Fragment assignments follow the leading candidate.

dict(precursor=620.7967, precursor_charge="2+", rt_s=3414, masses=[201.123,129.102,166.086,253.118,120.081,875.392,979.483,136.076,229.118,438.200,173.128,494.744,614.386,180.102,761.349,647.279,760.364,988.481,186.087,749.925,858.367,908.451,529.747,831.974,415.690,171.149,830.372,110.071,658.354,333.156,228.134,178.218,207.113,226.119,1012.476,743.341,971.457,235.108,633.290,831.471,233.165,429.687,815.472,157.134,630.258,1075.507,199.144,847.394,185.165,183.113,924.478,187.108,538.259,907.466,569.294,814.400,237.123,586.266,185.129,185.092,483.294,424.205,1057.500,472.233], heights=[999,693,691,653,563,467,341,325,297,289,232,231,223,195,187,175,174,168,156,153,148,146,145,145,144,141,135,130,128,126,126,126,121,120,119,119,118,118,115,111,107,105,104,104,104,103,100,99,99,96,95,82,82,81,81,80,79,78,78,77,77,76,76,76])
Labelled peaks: 120.08: immonium F, 166.09: y1+, 201.12: a2+, 228.13: int(NL), 229.12: b2+, 235.11: y2-H2O+, 253.12: y2+, 429.69: b7-NH3++, 438.20: b7++, 494.74: b8++, 529.75: b9-NH3++, 538.26: b9++, 569.29: b5-CH4SO+, 633.29: b5+, 743.34: b6-H2O+, 761.35: b6+, 847.39: a7+, 858.37: b7-NH3+, 875.39: b7+, 924.48: b8-CH4SO+, 971.46: b8-NH3+, 988.48: b8+, 1012.48: y8+, 1057.50: b9-H2O+, 1075.51: b9+
Rank 1: DIKEM(ox)QNLSF [99%]
Monoisotopic mass: 1239.5805 Da
Intensity explained: 52%
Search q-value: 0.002
Protein: Enoyl-CoA hydratase, mitochondrial (ECHS1, P30084)
Protein positions: 99-108
Observed mass: 1239.579 Da
Order not fixed by the main ion series: D1-I2, K3-M5

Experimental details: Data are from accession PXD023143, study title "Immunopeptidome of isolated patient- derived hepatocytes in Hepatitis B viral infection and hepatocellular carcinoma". Species: Homo sapiens. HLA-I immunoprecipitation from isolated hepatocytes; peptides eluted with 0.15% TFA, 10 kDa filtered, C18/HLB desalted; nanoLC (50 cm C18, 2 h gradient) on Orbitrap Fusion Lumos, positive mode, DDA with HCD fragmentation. Conditions of this sample: extract: HLA-I bound peptides (immunoprecipitation). No protease was added before measurement. Measured on Orbitrap Fusion Lumos (HCD).